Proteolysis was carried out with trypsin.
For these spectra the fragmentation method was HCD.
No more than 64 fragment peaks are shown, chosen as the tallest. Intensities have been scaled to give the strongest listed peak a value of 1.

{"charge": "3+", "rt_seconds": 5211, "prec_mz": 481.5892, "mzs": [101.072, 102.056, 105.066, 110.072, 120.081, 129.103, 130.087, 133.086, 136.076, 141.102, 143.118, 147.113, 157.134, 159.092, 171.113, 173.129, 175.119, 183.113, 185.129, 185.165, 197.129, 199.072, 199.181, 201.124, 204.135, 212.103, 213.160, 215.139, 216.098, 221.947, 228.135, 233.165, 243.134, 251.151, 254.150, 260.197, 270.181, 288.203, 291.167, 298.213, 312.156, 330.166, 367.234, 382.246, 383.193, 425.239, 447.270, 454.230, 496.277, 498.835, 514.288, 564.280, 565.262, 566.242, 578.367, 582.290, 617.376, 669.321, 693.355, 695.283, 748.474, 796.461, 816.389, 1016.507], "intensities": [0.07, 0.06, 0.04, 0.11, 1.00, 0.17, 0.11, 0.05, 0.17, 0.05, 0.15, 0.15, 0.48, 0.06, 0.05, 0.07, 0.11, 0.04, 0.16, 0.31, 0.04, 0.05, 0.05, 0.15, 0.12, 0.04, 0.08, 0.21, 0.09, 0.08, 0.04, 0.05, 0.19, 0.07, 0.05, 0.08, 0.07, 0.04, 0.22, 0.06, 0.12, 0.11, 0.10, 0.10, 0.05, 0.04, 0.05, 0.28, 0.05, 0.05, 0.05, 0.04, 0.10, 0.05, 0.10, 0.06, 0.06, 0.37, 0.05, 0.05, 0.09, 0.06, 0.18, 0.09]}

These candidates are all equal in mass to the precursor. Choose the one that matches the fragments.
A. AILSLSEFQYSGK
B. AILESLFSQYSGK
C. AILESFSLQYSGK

Answer: B

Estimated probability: 99%
Interpreted peaks:
ion	m/z
immonium Q	101.072
immonium E	102.056
immonium F	120.081
y(1)-H2O+	129.103
y(1)-NH3+	130.087
immonium Y	136.076
y(1)+	147.113
a(2)+	157.134
internal SL-CO	173.129
internal SL-H2O	183.113
b(2)+	185.129
internal SL	201.124
y(2)+	204.135
internal LE-CO	215.139
internal SQ	216.098
internal LE	243.134
y(3)+	291.167
b(3)+	298.213
internal LES-H2O	312.156
internal LES	330.166
y(4)+	454.230
b(5)-H2O+	496.277
b(5)+	514.288
y(5)-H2O+	564.280
y(5)-NH3+	565.262
y(5)+	582.290
y(6)+	669.321
y(7)+	816.389
y(9)+	1016.507